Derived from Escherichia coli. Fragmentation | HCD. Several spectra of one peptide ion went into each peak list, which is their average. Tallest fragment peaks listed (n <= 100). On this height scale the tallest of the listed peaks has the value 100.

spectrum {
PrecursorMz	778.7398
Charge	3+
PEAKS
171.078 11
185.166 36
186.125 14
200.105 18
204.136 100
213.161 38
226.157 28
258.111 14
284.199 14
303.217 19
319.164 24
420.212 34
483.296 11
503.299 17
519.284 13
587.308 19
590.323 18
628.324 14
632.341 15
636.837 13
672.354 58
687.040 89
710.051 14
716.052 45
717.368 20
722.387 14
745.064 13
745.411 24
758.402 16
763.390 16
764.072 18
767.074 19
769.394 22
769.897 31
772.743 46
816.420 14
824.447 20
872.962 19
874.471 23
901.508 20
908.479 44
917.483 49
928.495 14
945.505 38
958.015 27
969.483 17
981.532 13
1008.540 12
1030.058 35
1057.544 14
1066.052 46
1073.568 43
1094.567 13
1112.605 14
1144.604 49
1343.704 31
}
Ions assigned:
y2 204.136
y3 319.164
y4 420.212
y5 519.284
y6 590.323
y9 901.508
y11 1112.605
y15++ 824.447
y17++ 917.483
y18++ 981.532
y19++ 1030.058
y19+++ 687.040
y20++ 1073.568
y20+++ 716.052
y21+++ 745.064
b13++ 717.368
b15++ 816.420
b16++ 872.962
b17++ 908.479
b18++ 958.015
b19++ 1008.540
b20++ 1066.052
b21++ 1094.567
y2-H2O 186.125
b2-H2O 171.078
b3-H2O 258.111
b20-NH3++ 1057.544
precursor-H2O+++ 772.743
int(PK) 226.157
int(LAV) 284.199
Suggested sequence: TSSPKGEHERLPNPTLAVTDGK
Assignment confidence: almost certain, 99%
PTMs: none
Elemental formula: C99H164N30O35
Monoisotopic mass: 2333.1975 Da
Share of listed intensity explained: 59%
Cleavages seen: 15 of 21
Source protein: Protein YecM (yecM, P52007)
Residues: 147-168